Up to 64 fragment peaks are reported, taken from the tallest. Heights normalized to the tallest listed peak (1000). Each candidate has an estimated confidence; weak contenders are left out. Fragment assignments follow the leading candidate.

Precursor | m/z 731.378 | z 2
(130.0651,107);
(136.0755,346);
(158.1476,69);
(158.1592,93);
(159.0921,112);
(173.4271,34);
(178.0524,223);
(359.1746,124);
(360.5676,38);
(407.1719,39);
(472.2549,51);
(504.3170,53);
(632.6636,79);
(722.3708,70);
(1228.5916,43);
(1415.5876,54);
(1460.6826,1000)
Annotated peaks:
  359.1746 b4
  472.2549 b5 +L
  722.3708 p-H2O++
Interpretation: GGPFLFNAREPEK [0.60] or anything else [0.40]
Measured neutral mass: 1460.741 Da

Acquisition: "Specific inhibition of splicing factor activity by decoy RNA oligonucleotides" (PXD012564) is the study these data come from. The sample was sourced from Homo sapiens. Experimental condition: strain: HEK293; material: nuclear extract; extract: biotinylated RNA oligonucleotide pull-down. The enzyme used for digestion was trypsin. Instrument of acquisition: Q Exactive. Charge deconvolution was applied to those fragments whose charge was readable.